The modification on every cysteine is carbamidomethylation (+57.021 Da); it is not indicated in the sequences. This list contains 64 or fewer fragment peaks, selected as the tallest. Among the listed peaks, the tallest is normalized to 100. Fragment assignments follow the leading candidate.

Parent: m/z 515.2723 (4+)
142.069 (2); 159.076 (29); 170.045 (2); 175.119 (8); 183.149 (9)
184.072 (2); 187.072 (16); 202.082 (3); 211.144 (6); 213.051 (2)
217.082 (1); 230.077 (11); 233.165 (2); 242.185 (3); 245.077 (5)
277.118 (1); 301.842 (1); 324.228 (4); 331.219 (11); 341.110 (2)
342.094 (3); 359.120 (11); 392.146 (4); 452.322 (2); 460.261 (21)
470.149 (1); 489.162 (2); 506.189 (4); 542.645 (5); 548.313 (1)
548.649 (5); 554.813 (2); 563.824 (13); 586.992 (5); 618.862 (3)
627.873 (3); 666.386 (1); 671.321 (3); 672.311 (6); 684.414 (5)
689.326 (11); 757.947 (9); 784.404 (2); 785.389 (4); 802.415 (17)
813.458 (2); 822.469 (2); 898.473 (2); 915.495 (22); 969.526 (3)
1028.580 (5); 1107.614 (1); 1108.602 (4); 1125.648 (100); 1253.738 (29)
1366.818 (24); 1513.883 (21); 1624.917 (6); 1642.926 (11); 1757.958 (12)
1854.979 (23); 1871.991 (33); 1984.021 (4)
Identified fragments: 175.119 (y1); 331.219 (y2); 460.261 (y3); 689.326 (y6); 802.415 (y7); 915.495 (y8); 1028.580 (y9); 1125.648 (y10); 1253.738 (y11); 1366.818 (y12); 1513.883 (y13); 1642.926 (y14); 548.313 (y14+++); 1757.958 (y15); 1871.991 (y16); 187.072 (b2); 671.321 (y6-H2O); 672.311 (y6-NH3); 784.404 (y7-H2O); 785.389 (y7-NH3); 898.473 (y8-NH3); 1107.614 (y10-H2O); 1108.602 (y10-NH3); 554.813 (y10-NH3++); 618.862 (y11-NH3++); 1624.917 (y14-H2O); 813.458 (y14-NH3++); 1854.979 (y16-NH3); 1984.021 (y17-NH3); 159.076 (a2); 183.149 (int PI-CO); 202.082 (int ND-CO); 211.144 (int PI); 217.082 (int DE-CO); 230.077 (int ND); 242.185 (int LK); 245.077 (int DE); 277.118 (int EF); 324.228 (int PII); 341.110 (int END-H2O); 359.120 (int END); 392.146 (int DEF); 452.322 (int LKPI); 506.189 (int NDEF)
Candidates:
1. GENDEFLKPIIIGGDERR 0.99
Modified residues: none; Calculated mass: 2057.0542 Da; Matched intensity: 88%; Backbone bonds with an ion: 14 of 17

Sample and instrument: Species: Sordaria macrospora. Recorded for this sample: strain: R19027 (wild type); genotype: wild type; genome: PRJNA391581; material: mycelium; time: 7 days; medium: BMM liquid medium; method: trypsin digestion, pH 8. The protease here was trypsin.